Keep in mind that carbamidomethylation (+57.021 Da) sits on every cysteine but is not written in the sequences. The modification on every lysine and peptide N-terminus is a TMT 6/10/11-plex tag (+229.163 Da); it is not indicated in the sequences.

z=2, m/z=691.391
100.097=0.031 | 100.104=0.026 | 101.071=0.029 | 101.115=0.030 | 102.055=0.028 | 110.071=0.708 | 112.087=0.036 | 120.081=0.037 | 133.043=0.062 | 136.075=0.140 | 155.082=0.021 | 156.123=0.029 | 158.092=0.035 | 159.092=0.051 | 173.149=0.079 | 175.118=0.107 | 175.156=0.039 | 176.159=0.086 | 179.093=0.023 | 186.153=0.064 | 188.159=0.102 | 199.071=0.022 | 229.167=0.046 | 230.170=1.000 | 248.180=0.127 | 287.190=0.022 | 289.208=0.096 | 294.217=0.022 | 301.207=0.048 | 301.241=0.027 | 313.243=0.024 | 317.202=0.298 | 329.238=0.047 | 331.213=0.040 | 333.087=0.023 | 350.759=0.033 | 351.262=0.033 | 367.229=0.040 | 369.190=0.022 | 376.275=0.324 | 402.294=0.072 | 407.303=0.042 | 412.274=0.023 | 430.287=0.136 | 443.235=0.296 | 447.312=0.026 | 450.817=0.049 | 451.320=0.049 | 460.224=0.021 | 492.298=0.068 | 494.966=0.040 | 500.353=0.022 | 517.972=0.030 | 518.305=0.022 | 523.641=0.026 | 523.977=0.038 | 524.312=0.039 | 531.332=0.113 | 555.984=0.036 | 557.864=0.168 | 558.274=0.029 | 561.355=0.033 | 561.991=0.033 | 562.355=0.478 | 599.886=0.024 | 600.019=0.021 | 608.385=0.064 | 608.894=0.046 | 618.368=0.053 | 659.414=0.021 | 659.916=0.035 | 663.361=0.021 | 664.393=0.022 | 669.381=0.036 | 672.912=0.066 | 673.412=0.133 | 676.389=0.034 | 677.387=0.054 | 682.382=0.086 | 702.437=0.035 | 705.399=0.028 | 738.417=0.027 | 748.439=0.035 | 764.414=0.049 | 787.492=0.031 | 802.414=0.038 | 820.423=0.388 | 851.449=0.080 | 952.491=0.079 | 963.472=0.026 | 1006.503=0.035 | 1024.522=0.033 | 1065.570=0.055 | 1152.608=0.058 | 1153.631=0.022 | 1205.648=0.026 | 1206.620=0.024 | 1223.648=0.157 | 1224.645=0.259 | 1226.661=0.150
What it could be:
1. SLTSSDWK, probability 99%
PTMs: only the fixed ones
Formula: C56[13C]8H102N12[15N]2O19
Monoisotopic mass: 1380.7655 Da
Matched intensity: 43%
Bond coverage: 7 of 7
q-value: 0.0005
Neutral mass: 1380.767 Da
Peak identities:
- immonium W, 159.092
- whole tag, 230.170
- a1, 289.208
- b1, 317.202
- y1, 376.275
- a2, 402.294
- b2-H2O, 412.274
- b2, 430.287
- b3, 531.332
- y2, 562.355
- b4, 618.368
- y3, 677.387
- precursor-H2O++, 682.382
- b5, 705.399
- y4, 764.414
- b6-H2O, 802.414
- b6, 820.423
- y5, 851.449
- y6, 952.491
- b7, 1006.503
- y7, 1065.570

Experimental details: The sample under study is from Bos taurus. Conditions of this sample: strain: Holstein; material: blood plasma. Protease for the digest: trypsin. Acquisition instrument: Q Exactive Plus.